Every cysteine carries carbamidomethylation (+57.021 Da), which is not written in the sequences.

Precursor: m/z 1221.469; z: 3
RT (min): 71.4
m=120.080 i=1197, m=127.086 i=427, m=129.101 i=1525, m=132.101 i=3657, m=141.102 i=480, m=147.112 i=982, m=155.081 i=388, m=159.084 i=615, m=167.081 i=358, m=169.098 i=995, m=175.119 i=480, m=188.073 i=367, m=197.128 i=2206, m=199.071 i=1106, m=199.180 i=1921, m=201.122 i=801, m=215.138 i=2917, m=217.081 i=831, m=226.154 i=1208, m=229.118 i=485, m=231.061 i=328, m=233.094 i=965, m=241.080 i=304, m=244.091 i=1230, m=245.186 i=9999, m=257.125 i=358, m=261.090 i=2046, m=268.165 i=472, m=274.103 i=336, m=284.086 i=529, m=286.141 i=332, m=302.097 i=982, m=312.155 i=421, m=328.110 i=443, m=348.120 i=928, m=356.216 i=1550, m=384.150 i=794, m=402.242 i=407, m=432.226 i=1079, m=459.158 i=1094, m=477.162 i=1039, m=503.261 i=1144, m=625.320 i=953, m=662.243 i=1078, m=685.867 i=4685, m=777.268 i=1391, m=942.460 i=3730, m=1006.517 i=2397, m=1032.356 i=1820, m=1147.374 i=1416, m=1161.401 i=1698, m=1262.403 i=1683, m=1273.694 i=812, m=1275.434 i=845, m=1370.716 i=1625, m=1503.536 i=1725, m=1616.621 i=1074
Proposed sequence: MESEGGADDS[Phospho]AEEGDLLDDDDNEDRGDDQLELI (fairly high)
Modifications: phosphorylation on S10 | Matched intensity: 39% | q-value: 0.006 | From protein: Heterogeneous nuclear ribonucleoproteins C1/C2 (HNRNPC, P07910) | Location: 251-283 | Cleavage: one end was not made by the enzyme | Order not fixed by the main ion series: M1-E2, G5-A7, D9-E31
Peak labels:
132.101  y1
245.186  y2
261.090  b2
348.120  b3
477.162  b4
662.243  b7
777.268  b8
356.216  y3-H2O
459.158  b4-H2O
1032.356  b11-H3PO4
1161.401  b12-H3PO4
233.094  a2
244.091  internal-EGG
274.103  internal-SEG
302.097  internal-ADD

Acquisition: Organism: Homo sapiens. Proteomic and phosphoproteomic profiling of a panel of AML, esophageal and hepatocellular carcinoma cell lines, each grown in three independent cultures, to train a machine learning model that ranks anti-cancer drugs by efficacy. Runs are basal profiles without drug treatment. Conditions of this sample: material: cancer cell line. The protease used was trypsin. Note that the instrument was Q Exactive Plus.